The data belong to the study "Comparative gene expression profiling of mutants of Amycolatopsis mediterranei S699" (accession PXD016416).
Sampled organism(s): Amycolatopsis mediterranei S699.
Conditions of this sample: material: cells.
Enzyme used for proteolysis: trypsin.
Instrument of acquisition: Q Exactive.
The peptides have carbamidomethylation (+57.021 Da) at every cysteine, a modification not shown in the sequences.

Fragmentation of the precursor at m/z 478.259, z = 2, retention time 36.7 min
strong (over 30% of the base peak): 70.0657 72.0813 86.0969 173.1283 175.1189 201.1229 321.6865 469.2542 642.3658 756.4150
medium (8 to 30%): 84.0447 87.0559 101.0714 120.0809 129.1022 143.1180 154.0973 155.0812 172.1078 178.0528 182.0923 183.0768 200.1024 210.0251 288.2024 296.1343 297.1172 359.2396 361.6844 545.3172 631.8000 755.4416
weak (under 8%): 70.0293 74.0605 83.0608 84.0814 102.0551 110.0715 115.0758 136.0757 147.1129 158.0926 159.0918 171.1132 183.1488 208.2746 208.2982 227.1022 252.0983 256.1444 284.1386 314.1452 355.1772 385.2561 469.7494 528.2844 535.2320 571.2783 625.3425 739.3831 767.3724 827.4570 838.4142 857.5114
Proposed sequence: QANPWALR (0.99)
PTMs: none; Intensity explained: 63%; Cleavages seen: 7 of 7; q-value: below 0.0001; Protein: Cobaltochelatase subunit CobN (cobN, A0A9R0P3W8); Observed mass: 954.503 Da
Fragment ions: imm P at 70.0657; imm Q-NH3 at 84.0447; imm L/I at 86.0969; imm N at 87.0559; a1+ at 101.0714; y1-NH3+ at 158.0926; imm W at 159.0918; a2+ at 172.1078; y1+ at 175.1189; b2-H2O+ at 182.0923; b2-NH3+ at 183.0768; b2+ at 200.1024; int(PW-CO) at 256.1444; int(PW) at 284.1386; y2+ at 288.2024; b3-H2O+ at 296.1343; b3-NH3+ at 297.1172; b3+ at 314.1452; y5++ at 321.6865; int(PWA) at 355.1772; y3+ at 359.2396; prec-H2O++ at 469.2542; prec-NH3++ at 469.7494; y4-NH3+ at 528.2844; y4+ at 545.3172; y5-NH3+ at 625.3425; y5+ at 642.3658; y6-NH3+ at 739.3831; y6+ at 756.4150; y7+ at 827.4570